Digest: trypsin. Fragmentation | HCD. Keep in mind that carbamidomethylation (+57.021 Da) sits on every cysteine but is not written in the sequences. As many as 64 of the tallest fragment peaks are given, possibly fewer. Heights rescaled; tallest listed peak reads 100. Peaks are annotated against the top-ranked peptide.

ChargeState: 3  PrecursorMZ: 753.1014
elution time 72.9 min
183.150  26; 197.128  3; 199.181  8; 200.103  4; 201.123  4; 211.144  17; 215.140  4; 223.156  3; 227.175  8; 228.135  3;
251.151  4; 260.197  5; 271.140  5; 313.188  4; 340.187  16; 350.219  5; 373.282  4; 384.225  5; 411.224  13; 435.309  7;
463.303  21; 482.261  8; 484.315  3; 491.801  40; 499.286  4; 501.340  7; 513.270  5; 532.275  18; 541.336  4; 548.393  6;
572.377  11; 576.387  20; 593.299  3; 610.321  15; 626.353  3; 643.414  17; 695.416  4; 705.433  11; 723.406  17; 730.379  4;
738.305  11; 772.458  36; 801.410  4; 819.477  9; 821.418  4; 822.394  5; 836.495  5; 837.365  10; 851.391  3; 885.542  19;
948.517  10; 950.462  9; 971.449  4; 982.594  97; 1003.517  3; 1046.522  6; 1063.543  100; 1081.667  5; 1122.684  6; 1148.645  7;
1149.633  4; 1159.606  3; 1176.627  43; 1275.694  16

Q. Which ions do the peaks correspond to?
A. 260.20: y2, 373.28: y3, 501.34: y4, 572.38: y5, 643.41: y6, 772.46: y7, 885.54: y8, 982.59: y9, 491.80: y9^2+, 1081.67: y10, 541.34: y10^2+, 227.18: b2, 463.30: b4, 576.39: b5, 705.43: b6, 819.48: b7, 948.52: b8, 1063.54: b9, 532.28: b9^2+, 1176.63: b10, 1275.69: b11, 484.32: y4-17, 1046.52: b9-17, 1159.61: b10-17, 199.18: a2, 435.31: a4, 548.39: a5, 183.15: internal PL-28, 197.13: internal VP, 200.10: internal AQ, 211.14: internal PL, 223.16: internal HI-28, 251.15: internal HI, 271.14: internal AAQ, 313.19: internal AQL, 340.19: internal PLE, 350.22: internal LVH, 384.23: internal AAQL, 411.22: internal PLEA, 482.26: internal PLEAA, 610.32: internal PLEAAQ

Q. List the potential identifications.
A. ILVHIENEDIVPLEAAQLLK
Est. probability: 99%

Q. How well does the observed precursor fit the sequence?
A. m/z calculated: 753.0983. Resulting error: +4.2 ppm.